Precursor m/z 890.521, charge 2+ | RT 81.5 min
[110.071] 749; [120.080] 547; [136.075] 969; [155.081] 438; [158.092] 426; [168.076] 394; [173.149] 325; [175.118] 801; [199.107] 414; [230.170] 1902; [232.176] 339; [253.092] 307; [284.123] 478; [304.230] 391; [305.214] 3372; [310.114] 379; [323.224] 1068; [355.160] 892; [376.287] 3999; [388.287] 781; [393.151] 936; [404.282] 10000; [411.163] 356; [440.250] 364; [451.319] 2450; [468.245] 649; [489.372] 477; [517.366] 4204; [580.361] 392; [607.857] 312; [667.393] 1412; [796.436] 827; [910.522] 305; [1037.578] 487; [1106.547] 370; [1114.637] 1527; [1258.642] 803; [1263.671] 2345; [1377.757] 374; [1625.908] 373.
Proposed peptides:
#1 [TMTpro]-VIPEGALESEK[TMTpro] - firm, 99%
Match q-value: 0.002 | Taxon: Mus musculus | Order taken from the database: P3-E4, G5-L7
Annotation: 404.282: b1; 517.366: b2; 376.287: a1; 305.214: cleaved tag; 451.319: y1; 1263.671: y9; 667.393: y3; 355.160: PEGA internal; 796.436: y4; 468.245: PEGAL internal; 1037.578: y7; 284.123: PEG internal; 489.372: a2; 580.361: y2

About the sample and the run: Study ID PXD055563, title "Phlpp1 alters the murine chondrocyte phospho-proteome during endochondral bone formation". Sample: Mus musculus. Conditions of this sample: material: chondrocytes; extract: total protein (unenriched); fraction: 01. Proteolysis: trypsin. MS used: Orbitrap Fusion Lumos.